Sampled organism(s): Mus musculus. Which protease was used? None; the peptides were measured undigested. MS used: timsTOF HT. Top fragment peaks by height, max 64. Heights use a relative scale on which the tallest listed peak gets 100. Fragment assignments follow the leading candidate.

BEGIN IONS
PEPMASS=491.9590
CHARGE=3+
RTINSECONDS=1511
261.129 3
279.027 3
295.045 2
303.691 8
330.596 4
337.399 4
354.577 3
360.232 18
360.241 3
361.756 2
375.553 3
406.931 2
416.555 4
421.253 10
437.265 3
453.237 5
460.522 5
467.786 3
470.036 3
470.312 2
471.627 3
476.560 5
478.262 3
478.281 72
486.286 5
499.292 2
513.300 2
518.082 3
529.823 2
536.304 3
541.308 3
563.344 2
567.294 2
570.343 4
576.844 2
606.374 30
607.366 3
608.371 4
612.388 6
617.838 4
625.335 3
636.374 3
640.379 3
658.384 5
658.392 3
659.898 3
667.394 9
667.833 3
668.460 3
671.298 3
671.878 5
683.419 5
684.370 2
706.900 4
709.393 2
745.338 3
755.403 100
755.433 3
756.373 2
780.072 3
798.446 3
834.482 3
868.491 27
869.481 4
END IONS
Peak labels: 303.691 is y5^2, 360.232 is y6^2, 421.253 is y3, 478.281 is y4, 486.286 is parent-NH3^3, 541.308 is b5, 576.844 is b11^2, 606.374 is y5, 612.388 is a6, 640.379 is b6, 755.403 is b7, 834.482 is y7, 868.491 is b8
Match: AAIREVDIKGVFR - 0.99
Elemental formula: C66H112N20O18 | Precursor error: +6.0 ppm | Cleavages seen: 7 of 12 | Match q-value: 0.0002 | Source protein: Sorbitol dehydrogenase (Sord, Q64442) | Protein positions: 287-299 | Protein's organism: Mus musculus | Precursor neutral mass: 1472.855 Da | Order not fixed by the main ion series: A1-E5, F12-R13